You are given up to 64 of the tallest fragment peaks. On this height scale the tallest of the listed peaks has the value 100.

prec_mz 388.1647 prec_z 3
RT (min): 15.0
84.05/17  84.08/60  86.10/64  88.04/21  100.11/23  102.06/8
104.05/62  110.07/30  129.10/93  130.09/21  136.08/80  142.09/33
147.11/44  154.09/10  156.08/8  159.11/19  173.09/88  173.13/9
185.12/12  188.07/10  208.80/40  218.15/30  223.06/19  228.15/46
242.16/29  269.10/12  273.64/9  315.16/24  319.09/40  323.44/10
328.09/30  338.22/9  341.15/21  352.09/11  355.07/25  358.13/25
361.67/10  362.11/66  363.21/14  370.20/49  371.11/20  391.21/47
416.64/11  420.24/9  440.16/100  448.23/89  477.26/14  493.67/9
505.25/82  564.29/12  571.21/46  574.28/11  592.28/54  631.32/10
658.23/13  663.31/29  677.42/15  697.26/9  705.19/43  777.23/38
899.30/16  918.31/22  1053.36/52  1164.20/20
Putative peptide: RAYGGSM(ox)CAKC [0.99]
Modifications: oxidation on M7
Elemental formula: C45H75N15O15S3
Monoisotopic mass: 1161.4729 Da
Precursor error: -0.6 ppm
Intensity explained: 34%
Observed mass: 1161.472 Da
Residues whose order the peaks leave open: R1-A2, M7-C11
Marked peaks:
84.05/17(?)  84.08/60(K-NH3 immonium)  86.10/64(?)  88.04/21(?)  100.11/23(?)  102.06/8(?)
104.05/62(M immonium)  110.07/30(?)  129.10/93(?)  130.09/21(?)  136.08/80(Y immonium)  142.09/33(?)
147.11/44(?)  154.09/10(?)  156.08/8(?)  159.11/19(?)  173.09/88(?)  173.13/9(?)
185.12/12(?)  188.07/10(?)  208.80/40(?)  218.15/30(?)  223.06/19(?)  228.15/46(b2)
242.16/29(?)  269.10/12(?)  273.64/9(?)  315.16/24(?)  319.09/40(?)  323.44/10(?)
328.09/30(?)  338.22/9(?)  341.15/21(?)  352.09/11(?)  355.07/25(?)  358.13/25(y7^2+)
361.67/10(?)  362.11/66(?)  363.21/14(a3)  370.20/49(?)  371.11/20(?)  391.21/47(b3)
416.64/11(?)  420.24/9(a4)  440.16/100(?)  448.23/89(b4)  477.26/14(a5)  493.67/9(?)
505.25/82(b5)  564.29/12(a6)  571.21/46(y5)  574.28/11(b6-H2O)  592.28/54(b6)  631.32/10(?)
658.23/13(y6)  663.31/29(?)  677.42/15(?)  697.26/9(?)  705.19/43(?)  777.23/38(?)
899.30/16(?)  918.31/22(y9-NH3)  1053.36/52(?)  1164.20/20(?)

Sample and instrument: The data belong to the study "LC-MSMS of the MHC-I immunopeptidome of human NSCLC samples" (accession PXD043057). Material from Homo sapiens was analysed. Conditions of this sample: material: lung tumor tissue; clinical group: non-small cell lung carcinoma; extract: MHC class I immunoprecipitation (W6/32), eluted peptides. Was there a digestion step? No, the peptides were measured without protease treatment. Instrument used: orbitrap.